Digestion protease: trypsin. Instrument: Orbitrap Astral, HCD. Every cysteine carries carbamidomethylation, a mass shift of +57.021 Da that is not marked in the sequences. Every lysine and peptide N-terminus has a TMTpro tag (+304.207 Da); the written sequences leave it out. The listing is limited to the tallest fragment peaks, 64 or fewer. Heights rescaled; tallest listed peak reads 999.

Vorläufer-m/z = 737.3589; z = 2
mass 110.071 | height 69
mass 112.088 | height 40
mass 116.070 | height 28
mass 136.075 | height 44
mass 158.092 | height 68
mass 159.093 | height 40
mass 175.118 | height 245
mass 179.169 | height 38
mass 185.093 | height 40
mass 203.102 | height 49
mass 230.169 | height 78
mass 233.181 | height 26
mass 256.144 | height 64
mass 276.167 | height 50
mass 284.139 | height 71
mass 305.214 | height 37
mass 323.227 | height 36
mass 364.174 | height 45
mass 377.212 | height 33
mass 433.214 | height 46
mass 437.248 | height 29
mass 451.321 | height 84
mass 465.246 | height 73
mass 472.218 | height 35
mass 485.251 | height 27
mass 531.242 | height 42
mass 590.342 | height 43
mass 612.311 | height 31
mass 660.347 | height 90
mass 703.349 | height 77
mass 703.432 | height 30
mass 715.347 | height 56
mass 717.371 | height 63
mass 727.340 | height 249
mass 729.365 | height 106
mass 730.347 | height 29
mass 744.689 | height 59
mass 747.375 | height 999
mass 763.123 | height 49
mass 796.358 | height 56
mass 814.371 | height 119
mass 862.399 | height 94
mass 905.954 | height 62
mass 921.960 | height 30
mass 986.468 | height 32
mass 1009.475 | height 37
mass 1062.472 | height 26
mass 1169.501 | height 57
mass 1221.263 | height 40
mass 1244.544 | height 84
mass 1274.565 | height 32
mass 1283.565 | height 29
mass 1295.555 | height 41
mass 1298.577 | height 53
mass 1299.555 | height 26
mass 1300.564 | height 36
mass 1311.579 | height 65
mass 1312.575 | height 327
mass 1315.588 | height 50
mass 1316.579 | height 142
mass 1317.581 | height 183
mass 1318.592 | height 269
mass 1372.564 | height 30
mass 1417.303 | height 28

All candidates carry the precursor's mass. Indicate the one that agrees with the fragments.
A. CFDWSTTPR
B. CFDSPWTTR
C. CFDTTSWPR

Option B: CFDSPWTTR.

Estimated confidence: secure
Peak identities: 112.09 -> immonium R-NH3, 158.09 -> y1-NH3, 159.09 -> immonium W, 175.12 -> y1, 185.09 -> int SP, 203.10 -> int TT, 256.14 -> int PW-CO, 276.17 -> y2, 284.14 -> int PW, 305.21 -> whole tag, 377.21 -> y3, 437.25 -> a1, 465.25 -> b1, 472.22 -> int SPWT, 612.31 -> b2, 660.35 -> y5, 727.34 -> b3, 729.37 -> y6-H2O, 730.35 -> y6-NH3, 747.38 -> y6, 796.36 -> b4-H2O, 814.37 -> b4, 862.40 -> y7, 1009.48 -> y8